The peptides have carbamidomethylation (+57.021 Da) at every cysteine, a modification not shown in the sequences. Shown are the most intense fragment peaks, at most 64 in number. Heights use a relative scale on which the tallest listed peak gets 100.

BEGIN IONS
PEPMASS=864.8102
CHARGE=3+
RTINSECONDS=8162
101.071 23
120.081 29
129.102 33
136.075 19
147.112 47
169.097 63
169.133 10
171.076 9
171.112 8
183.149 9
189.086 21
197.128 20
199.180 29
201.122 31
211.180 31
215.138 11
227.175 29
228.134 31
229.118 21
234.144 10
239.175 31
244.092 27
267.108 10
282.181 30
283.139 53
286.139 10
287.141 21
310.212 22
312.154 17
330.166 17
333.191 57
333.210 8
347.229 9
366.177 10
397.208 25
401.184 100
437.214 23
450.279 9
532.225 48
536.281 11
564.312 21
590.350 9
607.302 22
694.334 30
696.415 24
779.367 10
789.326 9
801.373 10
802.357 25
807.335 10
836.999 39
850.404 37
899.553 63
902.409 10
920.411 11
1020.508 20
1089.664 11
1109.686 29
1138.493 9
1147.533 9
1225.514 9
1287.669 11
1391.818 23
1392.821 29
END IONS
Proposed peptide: TSSTDLSDIPALPANPIPVIKN[Deamidated]SIK
Conf.: 0.90
Modifications: deamidation on N22 | Molecular formula: C115H194N28O39 | Calculated mass: 2591.4058 Da | Error: +1.1 ppm | Share of listed intensity explained: 38% | Backbone bonds with an ion: 9 of 24 | Protein match: Poly(A) polymerase alpha (PAPOLA, P51003) | Species: Homo sapiens | Precursor neutral mass: 2591.409 Da
Labelled peaks:
m/z 147.112: y1
m/z 347.229: y3
m/z 590.350: y5
m/z 899.553: y8
m/z 450.279: y8(2+)
m/z 1109.686: y10
m/z 1391.818: y13
m/z 696.415: y13(2+)
m/z 836.999: y16(2+)
m/z 189.086: b2
m/z 807.335: b8
m/z 920.411: b9
m/z 129.102: y1-H2O
m/z 171.076: b2-H2O
m/z 789.326: b8-H2O
m/z 902.409: b9-H2O
m/z 282.181: int. IPA
m/z 283.139: int. PAN
m/z 310.212: int. IPV
m/z 312.154: int. TDL-H2O
m/z 330.166: int. TDL
m/z 397.208: int. DIPA
m/z 564.312: int. PALPAN
m/z 1392.821: y13 iso1

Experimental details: Species sampled: Homo sapiens. Sample details: method: strong cation exchange fractionation; extract: strong cation exchange peptide fraction; fraction: SCX fraction 3. The sample was digested using trypsin. Note that fragmentation was by HCD.